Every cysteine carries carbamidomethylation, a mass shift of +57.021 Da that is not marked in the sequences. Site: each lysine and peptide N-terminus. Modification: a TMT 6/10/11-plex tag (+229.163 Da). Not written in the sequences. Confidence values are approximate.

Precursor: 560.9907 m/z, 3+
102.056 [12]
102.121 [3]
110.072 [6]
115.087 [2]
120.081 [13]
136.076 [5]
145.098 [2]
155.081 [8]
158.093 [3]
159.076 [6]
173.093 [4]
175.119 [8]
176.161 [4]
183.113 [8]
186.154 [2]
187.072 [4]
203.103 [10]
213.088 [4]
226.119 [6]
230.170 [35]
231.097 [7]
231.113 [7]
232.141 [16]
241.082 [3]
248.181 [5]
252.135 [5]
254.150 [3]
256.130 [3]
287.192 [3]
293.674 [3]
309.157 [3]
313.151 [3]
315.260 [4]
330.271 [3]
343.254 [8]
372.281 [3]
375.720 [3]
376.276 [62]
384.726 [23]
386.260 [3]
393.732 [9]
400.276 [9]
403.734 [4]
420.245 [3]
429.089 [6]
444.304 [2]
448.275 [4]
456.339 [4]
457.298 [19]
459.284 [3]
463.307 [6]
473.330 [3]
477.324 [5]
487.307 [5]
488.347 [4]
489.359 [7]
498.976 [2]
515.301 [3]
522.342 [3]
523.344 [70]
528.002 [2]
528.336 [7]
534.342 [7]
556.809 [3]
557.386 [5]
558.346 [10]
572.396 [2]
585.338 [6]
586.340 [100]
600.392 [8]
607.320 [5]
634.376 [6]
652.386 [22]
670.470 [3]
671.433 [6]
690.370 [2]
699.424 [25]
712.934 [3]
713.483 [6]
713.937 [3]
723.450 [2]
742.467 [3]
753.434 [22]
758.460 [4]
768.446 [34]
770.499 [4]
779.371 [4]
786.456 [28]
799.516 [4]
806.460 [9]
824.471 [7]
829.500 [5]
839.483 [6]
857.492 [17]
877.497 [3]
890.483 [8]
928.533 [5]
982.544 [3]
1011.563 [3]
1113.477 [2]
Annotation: 376.276 = y1+ +K; 523.344 = y2+ +F; 652.386 = y3+ +E; 753.434 = y4+ +T; 824.471 = y5+ +A; 982.544 = y7+ +SA; 287.192 = b1+ +G; 400.276 = b2+ +L; 457.298 = b3+ +G; 586.340 = b4+ +E; 699.424 = b5+ +I; 786.456 = b6+ +S; 857.492 = b7+ +A; 928.533 = b8+ +A; 634.376 = y3-H2O+; 806.460 = y5-H2O+; 403.734 = y5-H2O++; 877.497 = y6-H2O+; 768.446 = b6-H2O+; 839.483 = b7-H2O+; 1011.563 = b9-H2O+; 372.281 = a2+; 558.346 = a4+; 671.433 = a5+; 758.460 = a6+; 829.500 = a7+; 145.098 = AT-CO internal; 155.081 = AT-H2O internal; 159.076 = SA internal; 173.093 = AT internal; 187.072 = GE internal; 203.103 = TE-CO internal; 213.088 = TE-H2O internal; 231.097 = TE internal; 102.056 = immonium E; 120.081 = immonium F; 230.170 = intact tag
Proposed sequence: GLGEISAATEFK
Confidence: 99%
PTMs: only the fixed ones; Calculated monoisotopic mass: 1679.9500 Da; Explained intensity: 66%; Bonds covered: 11 of 11; Protein: Neural cell adhesion molecule 1 (Ncam1, P13596); Neutral mass: 1679.950 Da

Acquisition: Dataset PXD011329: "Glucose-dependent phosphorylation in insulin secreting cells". In terms of species, the sample is from Rattus norvegicus. The sample: strain: INS-1E; material: cell lysate; medium: Krebs-Ringer bicarbonate HEPES buffer; multiplexed conditions: high glucose 16.7 mM and low glucose 2.5 mM at 5, 30 and 60 min. The peptides come from proteins digested with trypsin. Note that the instrument was LTQ Orbitrap Elite.